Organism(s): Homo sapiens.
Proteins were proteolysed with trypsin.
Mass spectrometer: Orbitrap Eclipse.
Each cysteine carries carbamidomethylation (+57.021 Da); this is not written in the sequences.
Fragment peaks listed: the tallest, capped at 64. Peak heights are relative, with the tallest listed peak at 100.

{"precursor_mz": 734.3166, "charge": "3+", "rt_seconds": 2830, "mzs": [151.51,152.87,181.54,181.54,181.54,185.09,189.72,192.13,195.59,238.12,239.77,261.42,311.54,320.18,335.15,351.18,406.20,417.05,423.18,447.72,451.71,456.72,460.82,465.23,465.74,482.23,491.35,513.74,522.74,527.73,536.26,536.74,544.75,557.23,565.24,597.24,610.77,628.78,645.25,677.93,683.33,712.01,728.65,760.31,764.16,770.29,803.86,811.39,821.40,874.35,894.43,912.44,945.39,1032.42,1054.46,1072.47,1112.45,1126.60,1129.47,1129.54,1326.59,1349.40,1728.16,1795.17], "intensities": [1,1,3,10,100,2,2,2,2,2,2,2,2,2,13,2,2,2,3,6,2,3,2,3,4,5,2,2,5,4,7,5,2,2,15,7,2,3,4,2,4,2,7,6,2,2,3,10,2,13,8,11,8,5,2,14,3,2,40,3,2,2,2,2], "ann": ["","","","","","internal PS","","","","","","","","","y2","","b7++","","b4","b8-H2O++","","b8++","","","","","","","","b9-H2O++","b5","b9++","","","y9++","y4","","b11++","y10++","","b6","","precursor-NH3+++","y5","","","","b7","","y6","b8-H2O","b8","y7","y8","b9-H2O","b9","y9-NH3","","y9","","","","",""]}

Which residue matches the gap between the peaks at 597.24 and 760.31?
Measured gap 163.07 versus residue mass 163.06: a match to tyrosine (Y).

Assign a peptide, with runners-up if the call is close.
{"MGPHIFQTCPSANYFDCR": 0.99}